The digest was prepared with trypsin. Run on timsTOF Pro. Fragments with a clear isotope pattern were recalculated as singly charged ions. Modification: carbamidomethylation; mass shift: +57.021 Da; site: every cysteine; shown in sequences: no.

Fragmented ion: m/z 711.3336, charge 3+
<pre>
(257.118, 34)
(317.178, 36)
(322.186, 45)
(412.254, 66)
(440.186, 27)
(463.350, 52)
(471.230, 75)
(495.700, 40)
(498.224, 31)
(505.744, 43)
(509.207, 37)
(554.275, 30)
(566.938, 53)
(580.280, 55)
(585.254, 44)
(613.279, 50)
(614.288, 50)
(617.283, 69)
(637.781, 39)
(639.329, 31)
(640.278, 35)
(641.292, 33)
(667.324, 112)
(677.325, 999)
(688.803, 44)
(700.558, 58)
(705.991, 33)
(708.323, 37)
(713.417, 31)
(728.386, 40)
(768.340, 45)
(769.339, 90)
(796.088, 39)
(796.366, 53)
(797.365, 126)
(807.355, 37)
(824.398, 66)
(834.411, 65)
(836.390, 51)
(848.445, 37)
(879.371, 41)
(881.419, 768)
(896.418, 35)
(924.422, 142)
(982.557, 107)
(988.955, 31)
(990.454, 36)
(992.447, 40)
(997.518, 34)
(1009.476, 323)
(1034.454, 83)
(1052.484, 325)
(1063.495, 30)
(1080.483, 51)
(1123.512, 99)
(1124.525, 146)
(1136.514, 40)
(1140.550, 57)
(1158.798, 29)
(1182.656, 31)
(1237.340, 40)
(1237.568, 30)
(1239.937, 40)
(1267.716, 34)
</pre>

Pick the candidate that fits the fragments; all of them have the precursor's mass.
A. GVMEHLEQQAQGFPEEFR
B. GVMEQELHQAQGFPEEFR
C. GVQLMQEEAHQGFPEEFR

(A)

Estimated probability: 0.99
Peak assignments: y2 322.186; y4 580.280; b11-H2O++ 617.283; a6 639.329; b6 667.324; y5 677.325; b14-NH3++ 768.340; b7 796.366; y6-NH3 807.355; y6 824.398; y7 881.419; b8 924.422; y8-NH3 992.447; y8 1009.476; b9-H2O 1034.454; b9 1052.484; y9-NH3 1063.495; b10 1123.512